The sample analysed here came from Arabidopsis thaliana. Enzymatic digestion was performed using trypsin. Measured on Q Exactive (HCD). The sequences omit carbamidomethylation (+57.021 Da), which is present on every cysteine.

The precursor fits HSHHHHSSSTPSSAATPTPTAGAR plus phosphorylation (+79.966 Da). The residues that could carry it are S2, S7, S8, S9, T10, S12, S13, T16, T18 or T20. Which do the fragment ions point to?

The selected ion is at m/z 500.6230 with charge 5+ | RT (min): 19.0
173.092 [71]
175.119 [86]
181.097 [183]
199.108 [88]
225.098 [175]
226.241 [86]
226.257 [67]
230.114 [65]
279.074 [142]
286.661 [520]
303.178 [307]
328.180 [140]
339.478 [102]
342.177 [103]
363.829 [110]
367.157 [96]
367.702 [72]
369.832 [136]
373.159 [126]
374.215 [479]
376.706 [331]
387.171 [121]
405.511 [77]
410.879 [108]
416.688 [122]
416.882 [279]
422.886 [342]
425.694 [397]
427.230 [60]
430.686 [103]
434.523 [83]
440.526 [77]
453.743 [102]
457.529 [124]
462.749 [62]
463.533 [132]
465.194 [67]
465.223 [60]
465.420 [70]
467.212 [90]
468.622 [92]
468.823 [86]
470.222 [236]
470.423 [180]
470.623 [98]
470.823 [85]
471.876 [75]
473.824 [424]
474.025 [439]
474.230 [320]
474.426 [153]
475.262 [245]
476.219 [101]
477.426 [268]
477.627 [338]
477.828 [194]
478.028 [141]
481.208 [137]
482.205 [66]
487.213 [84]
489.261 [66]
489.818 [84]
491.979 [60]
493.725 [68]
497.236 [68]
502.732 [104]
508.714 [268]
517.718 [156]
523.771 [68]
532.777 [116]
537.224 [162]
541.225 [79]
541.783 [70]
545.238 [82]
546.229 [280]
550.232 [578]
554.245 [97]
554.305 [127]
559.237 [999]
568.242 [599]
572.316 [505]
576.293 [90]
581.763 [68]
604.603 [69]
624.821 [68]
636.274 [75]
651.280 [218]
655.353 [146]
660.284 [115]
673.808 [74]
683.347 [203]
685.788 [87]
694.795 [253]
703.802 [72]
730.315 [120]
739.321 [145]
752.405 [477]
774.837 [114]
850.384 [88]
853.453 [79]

The modification is assigned to T18: HSHHHHSSSTPSSAATPT[Phospho]PTAGAR. y8++ at 425.694 and y8 at 850.384: consistent with T18, not with T16. For y6++ at 286.661, y5 at 475.262 and y6 at 572.316, T18 gives a match and placement on T20 gives none. T18, not S13, is consistent with y8++ at 425.694, b14++ at 739.321 and b15++ at 774.837.

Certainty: 0.99
Annotated peaks:
559.237 b10-H2O++
568.242 b10++
286.661 y6++
572.316 y6
374.215 y4
752.405 y8-H3PO4
425.694 y8++
376.706 y8-H3PO4++
303.178 y3
508.714 b9-H2O++
694.795 b13-H2O++
475.262 y5
651.280 b12-H2O++
181.097 TP-H2O internal
225.098 b2
517.718 b9++
655.353 y7-H3PO4
739.321 b14++
279.074 PT[Phospho] internal
328.180 y7-H3PO4++
481.208 b4-H2O
554.305 y6-H2O
416.688 y8-H2O++
387.171 b6++
730.315 b14-H2O++
660.284 b12++
774.837 b15++
502.732 y10-H2O++
430.686 b7++
476.219 y9++
467.212 y9-H2O++
850.384 y8
199.108 TP internal
175.119 y1
853.453 y9-H3PO4
440.526 b12+++
636.274 b5
673.808 y14-H2O++
703.802 b13++
173.092 AT internal
541.783 y12-H3PO4++
581.763 y12-H2O++
465.194 b8-H2O++
230.114 SAA internal
462.749 y10-H3PO4++
427.230 y9-H3PO4++